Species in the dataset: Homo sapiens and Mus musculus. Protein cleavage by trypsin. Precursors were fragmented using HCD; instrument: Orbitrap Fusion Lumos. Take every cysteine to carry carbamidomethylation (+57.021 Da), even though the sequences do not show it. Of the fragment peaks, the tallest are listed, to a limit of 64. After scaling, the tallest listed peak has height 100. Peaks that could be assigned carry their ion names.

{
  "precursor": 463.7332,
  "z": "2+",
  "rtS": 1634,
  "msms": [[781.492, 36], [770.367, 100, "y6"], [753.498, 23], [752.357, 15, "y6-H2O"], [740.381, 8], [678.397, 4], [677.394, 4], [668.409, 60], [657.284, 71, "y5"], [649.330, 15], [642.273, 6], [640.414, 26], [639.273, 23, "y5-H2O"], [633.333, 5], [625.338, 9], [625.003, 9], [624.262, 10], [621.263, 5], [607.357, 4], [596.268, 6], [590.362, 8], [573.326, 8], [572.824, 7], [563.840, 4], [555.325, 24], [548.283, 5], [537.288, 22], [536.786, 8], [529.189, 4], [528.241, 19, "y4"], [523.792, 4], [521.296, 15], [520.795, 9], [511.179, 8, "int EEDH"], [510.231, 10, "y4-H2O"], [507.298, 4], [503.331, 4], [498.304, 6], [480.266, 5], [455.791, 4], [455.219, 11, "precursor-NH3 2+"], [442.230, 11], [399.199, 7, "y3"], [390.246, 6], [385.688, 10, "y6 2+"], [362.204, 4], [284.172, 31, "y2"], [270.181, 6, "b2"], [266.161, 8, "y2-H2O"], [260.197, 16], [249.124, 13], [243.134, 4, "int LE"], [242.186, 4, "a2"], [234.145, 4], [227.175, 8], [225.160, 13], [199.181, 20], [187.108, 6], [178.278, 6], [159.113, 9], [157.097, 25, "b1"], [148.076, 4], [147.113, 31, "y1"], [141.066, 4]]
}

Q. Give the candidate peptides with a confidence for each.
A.
* [Carbamyl]-ILEEDHK 0.85

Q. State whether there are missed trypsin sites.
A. No, none.